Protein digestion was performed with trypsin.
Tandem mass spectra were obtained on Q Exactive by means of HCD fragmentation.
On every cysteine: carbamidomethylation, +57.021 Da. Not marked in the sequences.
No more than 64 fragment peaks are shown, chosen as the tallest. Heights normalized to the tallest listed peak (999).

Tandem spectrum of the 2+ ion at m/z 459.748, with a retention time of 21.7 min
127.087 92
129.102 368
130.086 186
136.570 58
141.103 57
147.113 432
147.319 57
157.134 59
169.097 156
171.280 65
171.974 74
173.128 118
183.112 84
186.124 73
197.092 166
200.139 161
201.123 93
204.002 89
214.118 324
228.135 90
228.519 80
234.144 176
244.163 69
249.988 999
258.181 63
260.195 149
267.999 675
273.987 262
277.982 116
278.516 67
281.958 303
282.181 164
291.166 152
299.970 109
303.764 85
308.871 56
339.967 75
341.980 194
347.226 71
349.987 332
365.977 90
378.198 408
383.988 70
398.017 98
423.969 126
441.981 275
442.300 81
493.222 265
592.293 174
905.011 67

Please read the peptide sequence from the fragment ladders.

For precursor m/z 459.748 and charge 2+: neutral mass 917.481 Da.

y ions read from the C-terminal end; the starting point is water plus a proton (19.018):
y1 147.113: +128.095 = K
y2 234.144: +87.031 = S
y3 291.166: +57.022 = G
y4 378.198: +87.032 = S
y5 493.222: +115.024 = D
y6 592.293: +99.071 = V
Subtract the last y ion from the whole peptide (MH+): 326.20 = an unresolved gap

Partial sequence: [326.20]VDSGSK.

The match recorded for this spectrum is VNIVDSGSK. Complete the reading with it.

Gap 326.20 -> VNI (326.195)
Whole peptide: calculated 917.482 Da, measured 917.481.

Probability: 99%
What each peak is: [(147.11, "y1"), (378.20, "y4"), (129.10, "y1-18"), (214.12, "b2"), (493.22, "y5"), (130.09, "y1-17"), (234.14, "y2"), (592.29, "y6"), (197.09, "b2-17"), (291.17, "y3"), (186.12, "a2")]